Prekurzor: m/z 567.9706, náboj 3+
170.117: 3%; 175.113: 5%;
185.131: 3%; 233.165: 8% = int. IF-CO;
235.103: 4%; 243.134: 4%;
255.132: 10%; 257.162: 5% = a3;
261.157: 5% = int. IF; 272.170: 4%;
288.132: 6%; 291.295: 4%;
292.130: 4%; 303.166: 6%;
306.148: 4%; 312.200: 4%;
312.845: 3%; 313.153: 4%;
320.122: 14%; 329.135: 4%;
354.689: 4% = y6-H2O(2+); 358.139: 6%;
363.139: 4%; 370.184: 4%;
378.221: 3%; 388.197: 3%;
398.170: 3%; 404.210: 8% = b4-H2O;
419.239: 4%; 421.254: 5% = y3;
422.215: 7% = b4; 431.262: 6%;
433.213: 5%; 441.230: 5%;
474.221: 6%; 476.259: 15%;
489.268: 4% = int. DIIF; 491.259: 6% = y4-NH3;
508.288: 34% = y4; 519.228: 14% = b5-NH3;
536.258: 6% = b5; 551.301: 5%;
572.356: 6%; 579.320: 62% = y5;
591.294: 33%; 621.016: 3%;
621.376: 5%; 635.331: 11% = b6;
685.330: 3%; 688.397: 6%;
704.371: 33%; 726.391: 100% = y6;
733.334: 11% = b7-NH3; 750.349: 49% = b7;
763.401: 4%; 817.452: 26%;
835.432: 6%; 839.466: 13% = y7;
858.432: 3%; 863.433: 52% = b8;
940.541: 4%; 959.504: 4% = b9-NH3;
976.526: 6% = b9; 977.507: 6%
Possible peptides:
1) GVQHNVDIIFASFVR, probability 0.99
Precursor mass error: -5.8 ppm; Explained intensity: 59%; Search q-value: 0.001; Specificity: one end was not made by the enzyme; Residues whose order the peaks leave open: G1-H4, F13-R15

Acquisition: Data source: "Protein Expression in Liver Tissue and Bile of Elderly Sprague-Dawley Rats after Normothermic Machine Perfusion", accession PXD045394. The biological source of the sample is Rattus norvegicus. Sample conditions: strain: Sprague-Dawley; material: liver tissue. Peptides were produced with trypsin as the protease. Instrument for these spectra: impact II.